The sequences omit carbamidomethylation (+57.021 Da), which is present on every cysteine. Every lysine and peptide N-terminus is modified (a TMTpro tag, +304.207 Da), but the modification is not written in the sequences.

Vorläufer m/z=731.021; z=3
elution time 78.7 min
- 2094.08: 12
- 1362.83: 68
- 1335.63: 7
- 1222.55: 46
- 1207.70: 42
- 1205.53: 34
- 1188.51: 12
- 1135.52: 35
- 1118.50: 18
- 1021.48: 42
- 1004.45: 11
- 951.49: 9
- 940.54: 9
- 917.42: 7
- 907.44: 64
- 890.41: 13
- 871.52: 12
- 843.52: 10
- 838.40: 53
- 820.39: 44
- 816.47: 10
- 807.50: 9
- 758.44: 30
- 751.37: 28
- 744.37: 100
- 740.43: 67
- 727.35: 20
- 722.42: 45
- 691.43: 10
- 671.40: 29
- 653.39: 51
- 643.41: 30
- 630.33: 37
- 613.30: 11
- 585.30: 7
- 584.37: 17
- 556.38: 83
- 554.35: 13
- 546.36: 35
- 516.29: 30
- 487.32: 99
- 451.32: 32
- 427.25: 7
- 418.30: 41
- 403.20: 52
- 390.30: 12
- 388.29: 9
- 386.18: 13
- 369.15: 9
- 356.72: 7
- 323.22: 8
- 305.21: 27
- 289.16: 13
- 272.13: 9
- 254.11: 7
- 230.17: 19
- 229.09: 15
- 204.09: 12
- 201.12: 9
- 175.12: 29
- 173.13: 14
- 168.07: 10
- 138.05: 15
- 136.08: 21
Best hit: IS(+79.97)PSSLSNNYNNINNR (prob. 99%)
Elemental formula: C82[13C]7H145N26[15N]2O34P | Intensity explained: 59% | Backbone bonds with an ion: 13 of 15 | From protein: Ubiquitin carboxyl-terminal hydrolase 15 (Usp15, Q8R5H1) | Protein positions: 241-256 | Neutral mass: 2190.041 Da | Residues the ladder does not order: P3-S5
Explained peaks: 136.08 Imm-Y; 173.13 internal-SL-CO; 175.12 y1+; 201.12 internal-SL; 229.09 internal-NN; 272.13 y2-NH3+; 289.16 y2+; 305.21 tag ion; 386.18 y3-NH3+; 390.30 a1+; 403.20 y3+; 418.30 b1+; 487.32 b2-H3PO4+; 516.29 y4+; 584.37 b3-H3PO4+; 585.30 b2+; 613.30 y5-NH3+; 630.33 y5+; 671.40 b4-H3PO4+; 727.35 y6-NH3+; 744.37 y6+; 751.37 b4-H2O+; 758.44 b5-H3PO4+; 838.40 b5-H2O+; 871.52 b6-H3PO4+; 890.41 y7-NH3+; 907.44 y7+; 951.49 b6-H2O+; 1004.45 y8-NH3+; 1021.48 y8+; 1118.50 y9-NH3+; 1135.52 y9+; 1205.53 y10-NH3+; 1222.55 y10+; 1335.63 y11+

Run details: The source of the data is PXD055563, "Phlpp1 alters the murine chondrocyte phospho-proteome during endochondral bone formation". Sample from Mus musculus. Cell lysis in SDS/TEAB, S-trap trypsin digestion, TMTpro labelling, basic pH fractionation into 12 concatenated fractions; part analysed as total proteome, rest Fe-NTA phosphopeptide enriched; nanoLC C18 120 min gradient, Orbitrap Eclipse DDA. The peptides come from proteins digested with trypsin.